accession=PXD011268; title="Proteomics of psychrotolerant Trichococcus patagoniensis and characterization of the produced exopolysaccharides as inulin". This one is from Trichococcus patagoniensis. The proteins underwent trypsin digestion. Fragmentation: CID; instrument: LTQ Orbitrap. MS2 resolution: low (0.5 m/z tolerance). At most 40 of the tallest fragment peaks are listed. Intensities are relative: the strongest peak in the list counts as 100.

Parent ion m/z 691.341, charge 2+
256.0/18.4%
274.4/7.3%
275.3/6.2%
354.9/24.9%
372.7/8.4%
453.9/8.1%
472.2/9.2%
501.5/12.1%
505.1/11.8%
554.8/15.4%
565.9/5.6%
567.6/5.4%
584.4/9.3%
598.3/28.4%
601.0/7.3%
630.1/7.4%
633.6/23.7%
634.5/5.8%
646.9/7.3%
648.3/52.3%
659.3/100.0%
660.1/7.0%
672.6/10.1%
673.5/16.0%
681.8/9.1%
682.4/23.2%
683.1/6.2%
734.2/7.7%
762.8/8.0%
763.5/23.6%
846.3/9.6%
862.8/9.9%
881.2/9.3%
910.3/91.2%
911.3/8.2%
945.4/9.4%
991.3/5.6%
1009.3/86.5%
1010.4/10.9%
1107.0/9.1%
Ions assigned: 501.5 (y4), 648.3 (y5 +M[+15.9949]), 763.5 (y6 +D), 910.3 (y7 +F), 1009.3 (y8 +V), 505.1 (y8²⁺), 554.8 (y9²⁺ +V), 598.3 (y10²⁺ +S), 633.6 (y11²⁺ +A), 472.2 (b5), 734.2 (b7 +FD), 881.2 (b8 +M[+15.9949]), 630.1 (y5-H2O), 991.3 (y8-H2O), 256.0 (b3-H2O), 354.9 (b4-H2O), 682.4 (prec-H2O²⁺), 911.3 (y7 13C), 1010.4 (y8 13C)
Candidate peptides:
1) DASVVFDM[+15.9949]PEKK [99%]
Modifications: oxidation on M8; Matched intensity: 64%; Source protein: 1,4-alpha-glucan branching enzyme GlgB (glgB, A0A2T5IN37); Protein positions: 119-130; Taxon: Trichococcus patagoniensis; Stretches of unproven order: P9-K12